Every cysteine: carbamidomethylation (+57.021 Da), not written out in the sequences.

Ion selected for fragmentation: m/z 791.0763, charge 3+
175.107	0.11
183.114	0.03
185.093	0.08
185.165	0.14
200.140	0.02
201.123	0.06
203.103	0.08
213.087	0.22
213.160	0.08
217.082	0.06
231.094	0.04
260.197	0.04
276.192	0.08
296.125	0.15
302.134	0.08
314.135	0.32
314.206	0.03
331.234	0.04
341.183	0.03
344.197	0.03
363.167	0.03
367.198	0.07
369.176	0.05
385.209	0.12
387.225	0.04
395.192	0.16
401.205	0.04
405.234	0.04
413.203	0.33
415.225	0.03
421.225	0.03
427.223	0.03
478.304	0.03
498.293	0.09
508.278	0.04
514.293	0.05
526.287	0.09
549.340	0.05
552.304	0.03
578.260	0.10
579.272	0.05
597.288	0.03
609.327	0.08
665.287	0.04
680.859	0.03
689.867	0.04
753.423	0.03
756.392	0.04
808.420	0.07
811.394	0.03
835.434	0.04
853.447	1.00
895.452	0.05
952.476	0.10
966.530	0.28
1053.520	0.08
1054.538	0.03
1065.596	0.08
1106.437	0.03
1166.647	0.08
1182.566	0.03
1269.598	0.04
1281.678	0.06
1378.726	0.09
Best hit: IVTEAIGSFALSETGSGSDAFALK
Match probability: 99%
PTMs: none
Calculated monoisotopic mass: 2370.1955 Da
Bond coverage: 13 of 23
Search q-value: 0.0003
Protein: Short/branched chain specific acyl-CoA dehydrogenase, mitochondrial (acdh-3, O44549)
Protein positions: 149-172
Order not fixed by the main ion series: I1-V2, E4-A5, I6-L11, G17-D19, L23-K24
Ion assignments: a2 (185.17), b2 (213.16), y2 (260.20), b3 (314.21), y3 (331.23), y7-H2O++ (367.20), y4 (478.30), b5 (514.29), y5 (549.34), y8 (808.42), y9 (895.45), y10 (952.48), y11 (1053.52), y12 (1182.57), y13 (1269.60)

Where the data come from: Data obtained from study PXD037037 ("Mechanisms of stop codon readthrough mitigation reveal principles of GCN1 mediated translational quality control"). The study covers Caenorhabditis elegans and Homo sapiens. The peptides come from proteins digested with trypsin. Mass spectrometer: Q Exactive HF. Fragmentation method: HCD.